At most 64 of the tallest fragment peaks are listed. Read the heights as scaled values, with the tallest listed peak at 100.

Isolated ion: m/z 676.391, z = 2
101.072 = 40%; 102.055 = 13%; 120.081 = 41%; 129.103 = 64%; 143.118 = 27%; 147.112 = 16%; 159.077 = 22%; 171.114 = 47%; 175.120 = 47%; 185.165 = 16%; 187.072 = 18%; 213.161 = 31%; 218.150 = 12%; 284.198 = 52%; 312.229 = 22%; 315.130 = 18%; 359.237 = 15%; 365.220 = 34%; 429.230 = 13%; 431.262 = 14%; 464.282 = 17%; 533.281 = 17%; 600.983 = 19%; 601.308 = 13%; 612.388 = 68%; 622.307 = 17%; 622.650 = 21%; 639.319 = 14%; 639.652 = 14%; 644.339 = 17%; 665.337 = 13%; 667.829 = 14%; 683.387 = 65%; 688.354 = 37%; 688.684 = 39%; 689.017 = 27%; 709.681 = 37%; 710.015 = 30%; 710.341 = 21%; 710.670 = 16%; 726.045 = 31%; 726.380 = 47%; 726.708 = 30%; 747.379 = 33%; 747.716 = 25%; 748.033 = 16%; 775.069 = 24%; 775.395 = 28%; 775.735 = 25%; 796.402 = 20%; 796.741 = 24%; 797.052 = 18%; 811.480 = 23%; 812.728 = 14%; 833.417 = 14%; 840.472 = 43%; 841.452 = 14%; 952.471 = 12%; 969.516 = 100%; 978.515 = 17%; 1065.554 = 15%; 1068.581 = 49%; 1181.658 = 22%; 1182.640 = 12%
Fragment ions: 175.12 [y1 +R], 359.24 [y3 +LA], 612.39 [y6 +PGV], 840.47 [y8 +NN], 969.52 [y9 +E], 1068.58 [y10 +V], 1181.66 [y11 +L], 171.11 [b2 +AV], 284.20 [b3 +L], 143.12 [a2], 312.23 [int(VLV)], 102.06 [imm. E]
Likeliest peptide: AVLVENNPGVLAR (very high)
Matched intensity: 29%
Cleavages seen: 7 of 12
Measured neutral mass: 1350.767 Da
Order taken from the database: A1-V2, P8-V10, L11-A12

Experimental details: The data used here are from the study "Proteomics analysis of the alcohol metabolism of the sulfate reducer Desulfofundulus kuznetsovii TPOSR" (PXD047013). The sample material stems from Desulfofundulus sp. TPOSR. Peptides were generated by digestion with trypsin. Instrument used: Orbitrap Exploris 480. Fragmentation used: HCD.